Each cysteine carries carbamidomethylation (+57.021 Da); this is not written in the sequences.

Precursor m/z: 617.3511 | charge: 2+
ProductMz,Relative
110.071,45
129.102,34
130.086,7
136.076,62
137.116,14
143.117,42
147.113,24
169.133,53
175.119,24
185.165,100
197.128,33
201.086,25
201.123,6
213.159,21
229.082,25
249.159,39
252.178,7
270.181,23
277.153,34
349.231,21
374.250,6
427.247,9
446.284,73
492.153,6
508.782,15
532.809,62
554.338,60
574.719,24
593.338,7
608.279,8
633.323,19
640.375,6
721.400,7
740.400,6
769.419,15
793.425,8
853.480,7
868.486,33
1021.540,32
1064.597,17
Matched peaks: y2 +PK(+8) = 252.178, y3 +P = 349.231, y4 +P = 446.284, y7 +TSS = 721.400, y11 = 1021.540, b2 +LV = 213.159, b3 +G = 270.181, y1-H2O = 137.116, a2 = 185.165
ID: LVGATATSSPPPK(+8) (0.99)
Modifications: a heavy SILAC label on K13 | Formula: C48[13C]6H92N12[15N]2O18 | Monoisotopic mass: 1232.6856 Da | Explained intensity: 28% | Bonds covered: 6 of 12 | From protein: UAP56-interacting factor (FYTTD1, Q96QD9) | Protein positions: 8-20 | Neutral mass: 1232.688 Da

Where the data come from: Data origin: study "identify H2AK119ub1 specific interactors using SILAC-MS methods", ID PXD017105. The sample derives from Homo sapiens. Protein cleavage by trypsin. The measurements used Q Exactive as the mass spectrometer and HCD for fragmentation.